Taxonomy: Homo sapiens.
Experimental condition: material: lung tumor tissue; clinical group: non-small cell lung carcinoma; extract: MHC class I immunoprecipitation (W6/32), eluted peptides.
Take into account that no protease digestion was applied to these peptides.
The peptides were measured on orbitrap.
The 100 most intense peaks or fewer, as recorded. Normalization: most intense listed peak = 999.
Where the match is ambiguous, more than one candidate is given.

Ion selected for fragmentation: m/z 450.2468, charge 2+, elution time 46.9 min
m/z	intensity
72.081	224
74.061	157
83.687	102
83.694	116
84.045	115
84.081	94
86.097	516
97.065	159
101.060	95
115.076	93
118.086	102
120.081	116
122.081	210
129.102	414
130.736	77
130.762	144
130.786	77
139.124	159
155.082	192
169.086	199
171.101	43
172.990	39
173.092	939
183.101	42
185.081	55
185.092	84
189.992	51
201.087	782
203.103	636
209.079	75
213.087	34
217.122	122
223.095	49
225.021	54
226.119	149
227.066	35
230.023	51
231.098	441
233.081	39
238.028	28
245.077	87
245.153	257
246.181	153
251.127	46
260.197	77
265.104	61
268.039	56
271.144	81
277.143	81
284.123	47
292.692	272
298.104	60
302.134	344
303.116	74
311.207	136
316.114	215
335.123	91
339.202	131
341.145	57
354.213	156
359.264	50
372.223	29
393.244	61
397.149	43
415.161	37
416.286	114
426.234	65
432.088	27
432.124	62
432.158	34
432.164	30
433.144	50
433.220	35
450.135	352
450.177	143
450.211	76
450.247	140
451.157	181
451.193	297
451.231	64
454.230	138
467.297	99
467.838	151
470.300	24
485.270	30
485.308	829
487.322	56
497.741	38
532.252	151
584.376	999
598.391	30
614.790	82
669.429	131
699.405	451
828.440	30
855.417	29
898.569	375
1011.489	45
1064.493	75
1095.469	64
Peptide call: AEDPAGLKV, confident
Modified residues: none; Monoisotopic mass: 898.4760 Da; Matched intensity: 38%; Cleavages seen: 8 of 8; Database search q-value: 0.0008; Taxon: Homo sapiens; Precursor neutral mass: 898.479 Da; Stretches of unproven order: none
Fragment matches: y1 (118.09); y2 (246.18); y3 (359.26); y4 (416.29); y5 (487.32); y6 (584.38); y6++ (292.69); y7 (699.41); y8 (828.44); b2 (201.09); b3 (316.11); y5-NH3 (470.30); b3-H2O (298.10); a2 (173.09); prec++ (450.25); int PAG (226.12); int DPA (284.12); int PAGL (339.20); int DPAG (341.15); int PAGLK (467.30); immonium V (72.08); immonium E-H2O (84.05); immonium K-NH3 (84.08); immonium L/I (86.10)